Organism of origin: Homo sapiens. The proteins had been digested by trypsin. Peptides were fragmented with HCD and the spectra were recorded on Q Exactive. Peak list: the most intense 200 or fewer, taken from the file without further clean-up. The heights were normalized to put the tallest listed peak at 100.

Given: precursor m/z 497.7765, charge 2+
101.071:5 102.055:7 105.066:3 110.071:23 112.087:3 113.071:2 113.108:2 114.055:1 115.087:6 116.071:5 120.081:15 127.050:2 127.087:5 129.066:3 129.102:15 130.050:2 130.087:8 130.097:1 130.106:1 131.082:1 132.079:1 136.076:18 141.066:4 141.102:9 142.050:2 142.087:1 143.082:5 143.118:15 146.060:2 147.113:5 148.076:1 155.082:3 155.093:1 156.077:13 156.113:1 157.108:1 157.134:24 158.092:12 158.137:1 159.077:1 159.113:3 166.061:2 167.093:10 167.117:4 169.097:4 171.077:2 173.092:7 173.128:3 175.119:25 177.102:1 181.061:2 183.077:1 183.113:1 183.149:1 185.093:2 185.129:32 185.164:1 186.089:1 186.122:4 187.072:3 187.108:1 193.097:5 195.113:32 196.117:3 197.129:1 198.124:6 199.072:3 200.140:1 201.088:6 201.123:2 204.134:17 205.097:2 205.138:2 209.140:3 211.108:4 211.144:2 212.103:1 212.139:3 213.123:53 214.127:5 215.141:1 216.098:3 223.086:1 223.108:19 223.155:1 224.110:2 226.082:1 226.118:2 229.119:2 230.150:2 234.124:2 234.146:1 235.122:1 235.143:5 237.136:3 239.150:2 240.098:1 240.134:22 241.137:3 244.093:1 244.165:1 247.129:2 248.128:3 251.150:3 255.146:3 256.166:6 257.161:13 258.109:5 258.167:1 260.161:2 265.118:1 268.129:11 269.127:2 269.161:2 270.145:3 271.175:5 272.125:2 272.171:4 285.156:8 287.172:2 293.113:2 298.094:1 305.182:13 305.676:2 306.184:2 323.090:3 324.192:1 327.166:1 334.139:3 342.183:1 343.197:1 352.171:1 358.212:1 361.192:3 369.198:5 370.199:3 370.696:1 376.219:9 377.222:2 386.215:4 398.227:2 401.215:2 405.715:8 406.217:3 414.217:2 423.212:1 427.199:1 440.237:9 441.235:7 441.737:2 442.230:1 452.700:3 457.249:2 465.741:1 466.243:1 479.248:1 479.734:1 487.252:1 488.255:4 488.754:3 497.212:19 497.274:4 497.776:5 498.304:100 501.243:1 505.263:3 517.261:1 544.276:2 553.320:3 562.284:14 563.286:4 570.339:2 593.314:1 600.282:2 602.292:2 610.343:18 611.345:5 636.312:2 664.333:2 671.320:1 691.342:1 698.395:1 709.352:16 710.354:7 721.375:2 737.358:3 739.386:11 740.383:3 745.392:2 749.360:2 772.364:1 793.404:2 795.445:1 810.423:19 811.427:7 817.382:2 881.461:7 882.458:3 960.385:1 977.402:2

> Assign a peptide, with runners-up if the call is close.
#1 LAAEGLAH(cam)R | 90%

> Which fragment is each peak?
E immonium 102.055 | H immonium 110.071 | R-NH3 immonium 112.087 | y1-H2O+ 157.108 | a2+ 157.134 | y1-NH3+ 158.092 | a2+ iso1 158.137 | b2-H2O+ 167.117 | y1+ 175.119 | b2+ 185.129 | internal-AEG-H2O 240.098 | b3+ 256.166 | internal-AEG 258.109 | internal-AAE 272.125 | y5++ 305.676 | y2-NH3+ 352.171 | y6-H2O++ 361.192 | y2+ 369.198 | y7++ 405.715 | y7++ iso1 406.217 | y3-NH3+ 423.212 | y3+ 440.237 | b5+ 442.230 | prec++ 497.776 | y4+ 553.320 | y5-NH3+ 593.314 | y5+ 610.343 | y5+ iso1 611.345 | y6-H2O+ 721.375 | y6+ 739.386 | y6+ iso1 740.383 | y7-NH3+ 793.404 | y7+ 810.423 | y7+ iso1 811.427 | y8+ 881.461 | y8+ iso1 882.458